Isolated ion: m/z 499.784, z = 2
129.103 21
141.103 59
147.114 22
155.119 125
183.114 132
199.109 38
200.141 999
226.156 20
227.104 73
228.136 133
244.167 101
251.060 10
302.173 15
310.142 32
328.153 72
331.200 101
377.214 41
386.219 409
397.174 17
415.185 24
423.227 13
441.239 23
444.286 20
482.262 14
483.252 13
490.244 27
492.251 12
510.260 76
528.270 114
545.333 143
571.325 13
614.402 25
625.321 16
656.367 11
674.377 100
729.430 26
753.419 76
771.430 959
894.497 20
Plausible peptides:
1. NIPETLSPK 0.99
PTMs: none | Molecular formula: C44H75N11O15 | Calculated monoisotopic mass: 997.5444 Da | Explained intensity: 85% | Protein match: Tribbles homolog 2 (TRIB2, Q92519) | Location: 272-280 | Organism: Homo sapiens | Measured neutral mass: 997.553 Da | Order taken from the database: N1-I2
Matched peaks:
147.11	y1
244.17	y2
331.20	y3
444.29	y4
545.33	y5
674.38	y6
771.43	y7
386.22	y7 2+
228.14	b2
129.10	y1-H2O
226.16	y2-H2O
656.37	y6-H2O
753.42	y7-H2O
377.21	y7-H2O 2+
200.14	a2
199.11	int PE-CO
227.10	int PE
302.17	int TLS
310.14	int PET-H2O
328.15	int PET
441.24	int IPET
528.27	int PETLS
625.32	int PETLSP

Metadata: The sample originates from Homo sapiens. The fragments were produced by HCD.